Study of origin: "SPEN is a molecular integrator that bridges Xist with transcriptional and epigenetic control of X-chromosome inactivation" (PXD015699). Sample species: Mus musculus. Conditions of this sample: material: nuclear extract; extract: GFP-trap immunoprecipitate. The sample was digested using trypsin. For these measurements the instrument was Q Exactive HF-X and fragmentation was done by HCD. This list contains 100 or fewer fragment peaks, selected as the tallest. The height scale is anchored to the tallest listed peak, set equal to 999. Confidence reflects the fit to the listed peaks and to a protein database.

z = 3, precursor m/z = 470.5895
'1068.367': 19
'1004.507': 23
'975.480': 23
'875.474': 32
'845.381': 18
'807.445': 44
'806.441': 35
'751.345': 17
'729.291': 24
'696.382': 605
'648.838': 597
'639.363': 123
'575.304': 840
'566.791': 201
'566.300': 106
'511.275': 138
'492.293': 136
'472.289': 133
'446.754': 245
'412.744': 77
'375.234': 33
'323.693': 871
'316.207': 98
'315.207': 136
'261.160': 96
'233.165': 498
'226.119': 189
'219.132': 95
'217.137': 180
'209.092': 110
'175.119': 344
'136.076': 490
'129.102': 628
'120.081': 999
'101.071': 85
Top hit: LFQETRYPSLR - 0.99
Calculated mass: 1408.7463 Da
Explained intensity: 59%
Backbone bonds with an ion: 7 of 10
Peak assignments:
101.071	imm(Q)
120.081	imm(F)
136.076	imm(Y)
175.119	y(1)
233.165	a(2)
261.160	b(2)
375.234	y(3)
446.754	y(7)++
472.289	y(4)
511.275	y(8)++
566.300	y(9)-H2O++
566.791	y(9)-NH3++
575.304	y(9)++
648.838	y(10)++
875.474	y(7)-NH3
1004.507	y(8)-NH3